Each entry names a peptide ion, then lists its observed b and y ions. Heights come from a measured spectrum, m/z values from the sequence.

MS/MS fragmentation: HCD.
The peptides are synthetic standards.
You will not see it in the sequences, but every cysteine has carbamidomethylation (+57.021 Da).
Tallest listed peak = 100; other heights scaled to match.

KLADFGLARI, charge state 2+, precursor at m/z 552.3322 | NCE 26
242.186 14 b2
288.203 1 y2
313.223 6 b3
359.240 3 y3
428.250 19 b4
472.324 2 y4
486.785 9 b9(2+)
488.285 1 y9(2+)
529.346 21 y5
575.319 5 b5
676.414 42 y6
745.424 3 b7
791.441 26 y7
816.461 2 b8
862.478 100 y8
975.562 65 y9

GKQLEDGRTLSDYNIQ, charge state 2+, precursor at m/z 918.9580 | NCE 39
147.076 100 y1
186.124 64 b2
260.160 27 y2
314.182 59 b3
427.266 24 b4
556.309 6 b5
650.828 13 b12(2+)
671.336 6 b6
789.381 6 b14(2+)
985.506 5 b9
1166.580 34 y10
1281.607 17 y11
1300.649 31 b12
1410.650 11 y12
1523.734 13 y13
1577.755 16 b14

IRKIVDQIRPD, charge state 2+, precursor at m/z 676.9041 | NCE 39
231.098 66 y2
270.192 25 b2
387.199 11 y3
398.287 12 b3
427.266 5 b7(2+)
500.283 13 y4
511.371 8 b4
542.311 8 y9(2+)
561.859 46 b9(2+)
610.440 8 b5
628.341 92 y5
725.467 100 b6
743.368 27 y6
842.437 53 y7
853.525 37 b7
955.521 52 y8
966.609 12 b8
1083.616 67 y9

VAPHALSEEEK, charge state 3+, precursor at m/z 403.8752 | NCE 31
147.113 30 y1
171.113 30 b2
203.116 3 b4(2+)
276.155 30 y2
405.198 10 y3
471.730 100 y8(2+)
476.262 4 b5
520.256 35 y9(2+)
534.241 7 y4
555.775 5 y10(2+)
621.273 38 y5
734.357 37 y6
805.394 85 y7
942.453 26 y8

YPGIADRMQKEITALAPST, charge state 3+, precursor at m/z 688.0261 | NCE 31
120.066 6 y1
207.098 10 y2
261.123 6 b2
304.150 100 y3
318.145 8 b3
375.187 9 y4
431.229 5 b4
502.266 2 b5
617.293 2 b6
645.319 5 b11(2+)
701.861 5 b12(2+)
723.393 4 y13(2+)
752.385 2 b13(2+)
773.394 3 b7
780.906 1 y14(2+)
787.903 13 b14(2+)
844.445 11 b15(2+)
879.964 18 b16(2+)
901.477 2 y17(2+)
904.435 2 b8
1032.493 5 b9
1160.588 1 b10
1289.631 2 b11

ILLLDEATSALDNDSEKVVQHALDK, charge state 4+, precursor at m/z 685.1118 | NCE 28
147.113 5 y1
227.175 100 b2
262.140 4 y2
340.259 24 b3
375.224 4 y3
446.261 5 y4
453.344 4 b4
533.265 2 y14(3+)
568.370 4 b5
570.960 6 y15(3+)
583.320 5 y5
583.830 1 y10(2+)
594.639 4 y16(3+)
623.650 9 y17(3+)
657.332 7 y18(3+)
697.413 5 b6
711.378 7 y6
741.881 22 y13(2+)
762.368 4 y21(3+)
768.450 7 b7
788.408 4 b22(3+)
799.394 59 y14(2+)
800.063 9 y22(3+)
810.447 8 y7
837.757 13 y23(3+)
855.936 66 y15(2+)
864.445 4 b24(3+)
875.452 4 y24(3+)
891.455 37 y16(2+)
909.515 5 y8
934.971 62 y17(2+)
985.495 52 y18(2+)
1021.013 25 y19(2+)
1037.610 2 y9
1085.535 11 y20(2+)
1143.048 34 y21(2+)
1199.590 7 y22(2+)
1253.685 2 y11

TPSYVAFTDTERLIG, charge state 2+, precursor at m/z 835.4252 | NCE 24
189.123 16 y2
199.108 50 b2
286.140 36 b3
449.203 57 b4
458.309 16 y4
548.271 80 b5
619.309 50 b6
688.399 30 y6
741.367 25 b13(2+)
766.377 16 b7
784.901 20 y14(2+)
803.426 30 y7
904.473 70 y8
1051.542 61 y9
1122.579 100 y10
1221.647 50 y11